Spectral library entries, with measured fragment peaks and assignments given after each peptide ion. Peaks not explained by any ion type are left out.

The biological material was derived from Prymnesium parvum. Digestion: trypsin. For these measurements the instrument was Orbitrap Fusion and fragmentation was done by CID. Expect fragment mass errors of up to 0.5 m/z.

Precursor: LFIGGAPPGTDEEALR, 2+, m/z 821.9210
431.37=5 (b4)
531.44=23 (a6)
541.33=5 (b6-H2O)
542.75=16 (y10++)
559.29=53 (b6)
560.30=7 (b6 13C)
656.37=6 (b7)
691.82=12 (y14++)
735.41=5 (b8-H2O)
810.33=11 (b9)
812.93=45 (p-H2O++)
883.50=18 (a10)
987.45=10 (y9)
1084.61=100 (y10)
1085.51=30 (y10 13C)
1212.67=6 (y12)
1269.58=11 (y13)
Probability: 0.99

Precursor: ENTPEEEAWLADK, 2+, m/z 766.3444
262.18=10 (y2)
327.15=23 (b3-H2O)
333.15=30 (y3)
345.10=17 (b3)
446.25=53 (y4)
594.31=64 (y10++)
632.31=48 (y5)
700.34=12 (b6)
703.39=37 (y6)
757.23=100 (p-H2O++)
811.36=16 (b7-H2O)
832.55=22 (y7)
882.34=25 (b8-H2O)
900.29=9 (b8)
1181.59=13 (b10-H2O)
1187.62=86 (y10)
1199.52=14 (b10)
1252.52=15 (b11-H2O)
Probability: 0.99

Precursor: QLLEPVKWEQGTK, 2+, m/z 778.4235
242.27=9 (b2)
287.15=17 (y3-H2O)
338.14=11 (b3-NH3)
355.12=14 (b3)
416.23=39 (y4-NH3)
433.15=14 (y4)
466.30=10 (b4-H2O)
484.31=10 (b4)
497.85=33 (b8++)
563.32=15 (b5-H2O)
662.42=6 (b6-H2O)
730.40=10 (y6-H2O)
748.51=10 (y6)
769.36=100 (p-H2O++)
1072.53=71 (y9)
1123.63=7 (b9)
1314.61=13 (y11)
1315.60=8 (y11 13C)
Probability: 0.99